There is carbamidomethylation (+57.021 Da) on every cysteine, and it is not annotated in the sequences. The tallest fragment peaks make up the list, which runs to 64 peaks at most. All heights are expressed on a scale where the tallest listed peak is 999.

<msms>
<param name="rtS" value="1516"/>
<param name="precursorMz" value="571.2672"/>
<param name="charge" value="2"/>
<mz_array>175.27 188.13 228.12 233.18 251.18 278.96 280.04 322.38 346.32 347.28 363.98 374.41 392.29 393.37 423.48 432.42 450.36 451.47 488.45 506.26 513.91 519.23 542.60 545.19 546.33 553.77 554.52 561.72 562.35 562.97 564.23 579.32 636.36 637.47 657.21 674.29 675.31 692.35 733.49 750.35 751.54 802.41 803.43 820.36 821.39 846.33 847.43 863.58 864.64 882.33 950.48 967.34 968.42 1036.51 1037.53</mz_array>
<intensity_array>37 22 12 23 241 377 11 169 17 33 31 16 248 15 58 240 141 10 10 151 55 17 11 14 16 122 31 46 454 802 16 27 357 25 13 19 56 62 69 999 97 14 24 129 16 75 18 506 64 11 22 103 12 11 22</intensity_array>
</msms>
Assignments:
175.27  y(1)+ +R
322.38  y(2)+ +F
450.36  y(3)+ +Q
579.32  y(4)+ +E
636.36  y(5)+ +G
750.35  y(6)+ +N
863.58  y(7)+ +I
513.91  y(8)++ +Y
278.96  b(2)+ +DY
392.29  b(3)+ +I
506.26  b(4)+ +N
692.35  b(6)+ +GE
820.36  b(7)+ +Q
967.34  b(8)+ +F
733.49  y(6)-NH3+
846.33  y(7)-NH3+
675.31  b(6)-NH3+
803.43  b(7)-NH3+
950.48  b(8)-NH3+
251.18  a(2)+
432.42  y(7)++ or y(3)-H2O+
562.35  precursor-H2O++
393.37  b(3)+ iso1
451.47  y(3)+ iso1
637.47  y(5)+ iso1
751.54  y(6)+ iso1
821.39  b(7)+ iso1
847.43  y(7)-NH3+ iso1
864.64  y(7)+ iso1
968.42  b(8)+ iso1
First choice: DYINGEQFR (firm)
Mods: none | Elemental formula: C50H72N14O17 | Calculated monoisotopic mass: 1140.5200 Da | Precursor error: -0.1 ppm | Measured neutral mass: 1140.520 Da | Residues the ladder does not order: none

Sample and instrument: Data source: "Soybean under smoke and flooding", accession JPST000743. Experimental condition: organism: Glycine max. Digestion enzyme: trypsin. Note that the instrument was LTQ Orbitrap. MS2 resolution: low (0.5 m/z tolerance).